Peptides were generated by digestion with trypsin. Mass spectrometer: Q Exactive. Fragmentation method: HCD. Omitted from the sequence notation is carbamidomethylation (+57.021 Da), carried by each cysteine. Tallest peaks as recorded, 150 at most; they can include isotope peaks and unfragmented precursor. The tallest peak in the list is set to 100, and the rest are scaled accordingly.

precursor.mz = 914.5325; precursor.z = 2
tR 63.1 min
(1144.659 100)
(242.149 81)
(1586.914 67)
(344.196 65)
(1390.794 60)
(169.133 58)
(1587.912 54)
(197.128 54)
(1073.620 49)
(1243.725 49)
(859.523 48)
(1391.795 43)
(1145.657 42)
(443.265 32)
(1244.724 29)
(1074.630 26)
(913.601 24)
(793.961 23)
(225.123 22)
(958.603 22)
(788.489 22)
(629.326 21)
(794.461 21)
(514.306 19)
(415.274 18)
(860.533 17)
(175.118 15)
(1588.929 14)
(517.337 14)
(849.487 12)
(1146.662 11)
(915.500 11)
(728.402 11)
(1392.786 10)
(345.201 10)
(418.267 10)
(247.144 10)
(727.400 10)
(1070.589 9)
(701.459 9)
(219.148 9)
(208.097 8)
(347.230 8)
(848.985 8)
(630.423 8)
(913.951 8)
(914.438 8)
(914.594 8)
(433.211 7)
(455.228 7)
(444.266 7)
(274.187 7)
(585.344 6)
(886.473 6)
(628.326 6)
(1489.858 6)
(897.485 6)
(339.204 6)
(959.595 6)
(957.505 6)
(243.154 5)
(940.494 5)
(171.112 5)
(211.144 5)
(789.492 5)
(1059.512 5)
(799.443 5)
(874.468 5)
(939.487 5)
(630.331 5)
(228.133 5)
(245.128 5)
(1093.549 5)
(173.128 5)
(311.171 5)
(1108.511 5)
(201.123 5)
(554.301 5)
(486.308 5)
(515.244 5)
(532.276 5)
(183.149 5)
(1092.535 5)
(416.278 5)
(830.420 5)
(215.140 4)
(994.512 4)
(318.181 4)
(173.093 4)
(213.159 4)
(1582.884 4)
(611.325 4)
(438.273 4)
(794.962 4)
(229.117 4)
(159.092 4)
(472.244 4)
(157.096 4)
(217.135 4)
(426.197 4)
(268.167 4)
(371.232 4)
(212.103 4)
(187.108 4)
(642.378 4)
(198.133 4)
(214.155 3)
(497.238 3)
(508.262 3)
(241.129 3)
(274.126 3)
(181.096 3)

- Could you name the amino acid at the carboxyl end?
  Lysine (K)

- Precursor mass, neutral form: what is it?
  Result 1827.050 Da; calc: (m/z − 1.00728) × 2.

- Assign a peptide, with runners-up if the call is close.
  IQPVFVADVASAIVASLK
Certainty: 99%

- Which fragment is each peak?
  y_3 at 347.230, y_4 at 418.267, y_5 at 517.337, y_6 at 630.423, y_7 at 701.459, y_8 at 788.489, y_9 at 859.523, y_10 at 958.603, y_11 at 1073.620, y_12 at 1144.659, y_13 at 1243.725, y_14 at 1390.794, y_15 at 1489.858, y_16 at 1586.914, y_16++ at 793.961, b_2 at 242.149, b_3 at 339.204, b_4 at 438.273, b_5 at 585.344, y_17-H2O++ at 848.985, y_17-NH3++ at 849.487, b_2-NH3 at 225.123, a_2 at 214.155, int(PV-CO) at 169.133, int(VA) at 171.112, int(SL-CO) at 173.128, int(PV) at 197.128, int(SL) at 201.123, int(IV) at 213.159, int(VF-CO) at 219.148, int(VF) at 247.144, int(FVA) at 318.181, int(PVF) at 344.196, int(SAIV) at 371.232, int(FVAD) at 433.211, int(PVFV) at 443.265, int(PVFVA) at 514.306, int(PVFVAD) at 629.326, int(PV) isotope at 198.133, b_2 isotope at 243.154, int(PVF) isotope at 345.201, int(PVFV) isotope at 444.266, int(PVFVAD) isotope at 630.331, y_8 isotope at 789.492, y_16++ isotope at 794.461, y_16++ 2nd isotope at 794.962, y_9 isotope at 860.533, y_11 isotope at 1074.630, y_12 isotope at 1145.657, y_12 2nd isotope at 1146.662, y_13 isotope at 1244.724, y_14 isotope at 1391.795, y_16 isotope at 1587.912, y_16 2nd isotope at 1588.929

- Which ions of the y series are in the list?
  y3, y4, y5, y6, y7, y8, y9, y10, y11, y12, y13, y14, y15 and y16.

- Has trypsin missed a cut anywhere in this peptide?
  No, none.

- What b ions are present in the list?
  b2, b3, b4 and b5.